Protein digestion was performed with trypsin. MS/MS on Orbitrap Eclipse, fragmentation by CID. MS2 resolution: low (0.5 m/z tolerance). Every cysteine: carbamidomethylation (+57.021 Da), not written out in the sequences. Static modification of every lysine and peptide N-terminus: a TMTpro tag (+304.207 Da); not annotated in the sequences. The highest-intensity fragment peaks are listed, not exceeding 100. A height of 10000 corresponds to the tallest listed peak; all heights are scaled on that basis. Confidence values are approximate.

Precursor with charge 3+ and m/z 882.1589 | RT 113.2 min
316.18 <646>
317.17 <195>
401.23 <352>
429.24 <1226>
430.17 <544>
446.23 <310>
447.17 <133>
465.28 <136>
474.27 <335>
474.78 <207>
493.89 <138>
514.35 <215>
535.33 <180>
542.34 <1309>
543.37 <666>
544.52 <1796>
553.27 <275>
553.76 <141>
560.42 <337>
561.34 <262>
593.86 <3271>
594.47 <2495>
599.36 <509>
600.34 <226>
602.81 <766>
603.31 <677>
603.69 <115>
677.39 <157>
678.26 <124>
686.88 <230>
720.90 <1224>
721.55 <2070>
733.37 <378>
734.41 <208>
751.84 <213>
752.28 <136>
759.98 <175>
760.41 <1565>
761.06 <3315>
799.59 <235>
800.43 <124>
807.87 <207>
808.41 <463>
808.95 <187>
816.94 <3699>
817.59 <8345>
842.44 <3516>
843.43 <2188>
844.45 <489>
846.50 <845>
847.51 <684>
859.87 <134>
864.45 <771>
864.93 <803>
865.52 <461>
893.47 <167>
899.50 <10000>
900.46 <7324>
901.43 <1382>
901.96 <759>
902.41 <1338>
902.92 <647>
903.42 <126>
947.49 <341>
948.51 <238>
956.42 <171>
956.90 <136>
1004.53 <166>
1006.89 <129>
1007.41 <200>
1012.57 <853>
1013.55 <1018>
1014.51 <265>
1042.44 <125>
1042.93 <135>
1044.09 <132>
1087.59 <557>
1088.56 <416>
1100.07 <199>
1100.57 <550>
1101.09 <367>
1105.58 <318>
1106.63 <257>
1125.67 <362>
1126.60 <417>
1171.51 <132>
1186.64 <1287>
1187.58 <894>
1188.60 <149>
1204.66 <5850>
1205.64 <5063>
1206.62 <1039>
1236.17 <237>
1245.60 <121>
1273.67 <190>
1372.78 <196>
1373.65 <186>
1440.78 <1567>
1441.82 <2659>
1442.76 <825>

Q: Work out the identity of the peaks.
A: 446.23 y4 | 842.44 y7 | 899.50 y8 | 1012.57 y9 | 1125.67 y10 | 1440.78 y13 | 720.90 y13^2+ | 733.37 b4 | 846.50 b5 | 947.49 b6 | 1105.58 b8 | 1204.66 b9 | 686.88 b11^2+ | 760.41 b12^2+ | 816.94 b13^2+ | 901.96 b15^2+ | 429.24 y4-NH3 | 542.34 y5-NH3 | 1087.59 b8-H2O | 1186.64 b9-H2O | 864.93 b14-H2O^2+ or b14-NH3^2+ | 734.41 b4 isotope | 843.43 y7 isotope | 900.46 y8 isotope | 948.51 b6 isotope | 1088.56 b8-H2O isotope | 1106.63 b8 isotope | 1187.58 b9-H2O isotope | 1205.64 b9 isotope

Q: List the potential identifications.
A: LGEELTGTVPAFLLGPWIEAAR
Reliability: confident

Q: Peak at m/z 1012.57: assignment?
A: Ion y9 is the peak at m/z 1012.57: the last 9 residues (LGPWIEAAR), charge 1+.